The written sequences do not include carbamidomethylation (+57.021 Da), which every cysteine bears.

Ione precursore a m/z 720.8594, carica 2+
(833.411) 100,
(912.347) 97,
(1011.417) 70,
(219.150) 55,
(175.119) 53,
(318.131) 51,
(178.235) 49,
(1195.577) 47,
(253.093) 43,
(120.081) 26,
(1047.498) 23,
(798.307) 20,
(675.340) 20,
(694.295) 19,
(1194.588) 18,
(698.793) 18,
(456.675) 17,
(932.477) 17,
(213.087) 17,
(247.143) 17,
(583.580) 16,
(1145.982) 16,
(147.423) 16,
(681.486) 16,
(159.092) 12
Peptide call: VFFDVSADGSALGR
Probability: 90%
Other contenders: none
Mods: none | Error: -0.2 ppm | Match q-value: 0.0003 | Source protein: Peptidyl-prolyl cis-trans isomerase (LOC113500627, A0A7E5WAQ5) | Residues: 6-19 | Organism: Trichoplusia ni | Measured neutral mass: 1439.704 Da | Residues the ladder does not order: V1-F2, S6-A7, D8-G13
Ion assignments:
(833.411) 100 = y9,
(912.347) 97 = unassigned,
(1011.417) 70 = unassigned,
(219.150) 55 = a2,
(175.119) 53 = y1,
(318.131) 51 = unassigned,
(178.235) 49 = unassigned,
(1195.577) 47 = unassigned,
(253.093) 43 = unassigned,
(120.081) 26 = immonium F,
(1047.498) 23 = y11,
(798.307) 20 = unassigned,
(675.340) 20 = y7,
(694.295) 19 = unassigned,
(1194.588) 18 = y12,
(698.793) 18 = unassigned,
(456.675) 17 = unassigned,
(932.477) 17 = y10,
(213.087) 17 = unassigned,
(247.143) 17 = b2,
(583.580) 16 = unassigned,
(1145.982) 16 = unassigned,
(147.423) 16 = unassigned,
(681.486) 16 = unassigned,
(159.092) 12 = unassigned

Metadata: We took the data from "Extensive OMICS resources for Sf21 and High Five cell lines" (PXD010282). The study's record names Spodoptera frugiperda and Trichoplusia ni. Sample conditions: strain: High Five; material: cells; extract: tryptic peptides, high pH reversed-phase prefractionated; method: MaxQuant Andromeda peak list, HCD FTMS. Proteins were proteolysed with trypsin. The peak lists were processed by MaxQuant, which moves fragments of known charge to their 1+ m/z.